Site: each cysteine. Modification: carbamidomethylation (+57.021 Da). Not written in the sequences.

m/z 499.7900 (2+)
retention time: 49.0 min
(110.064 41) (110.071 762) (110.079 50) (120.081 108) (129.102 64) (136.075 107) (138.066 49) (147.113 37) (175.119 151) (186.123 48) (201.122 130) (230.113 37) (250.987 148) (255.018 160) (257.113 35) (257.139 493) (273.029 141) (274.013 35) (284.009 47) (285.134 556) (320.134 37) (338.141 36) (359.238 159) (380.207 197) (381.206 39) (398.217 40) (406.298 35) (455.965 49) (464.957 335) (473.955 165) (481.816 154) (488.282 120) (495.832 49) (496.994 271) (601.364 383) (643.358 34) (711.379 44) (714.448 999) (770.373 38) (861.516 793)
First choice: HFLLEALR, probability 99%
PTMs: none
Elemental formula: C47H75N13O11
Backbone bonds with an ion: 7 of 7
Protein: Cytochrome P450 2E1 (CYP2E1, P05181)
Neutral mass: 997.565 Da
Order taken from the database: none
Ions assigned: 110.071 = immonium H; 120.081 = immonium F; 175.119 = y1; 257.139 = a2; 285.134 = b2; 359.238 = y3; 380.207 = b3-H2O; 398.217 = b3; 488.282 = y4; 601.364 = y5; 711.379 = b6; 714.448 = y6; 861.516 = y7

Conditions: The sample was prepared from Homo sapiens. The method of fragmentation was HCD.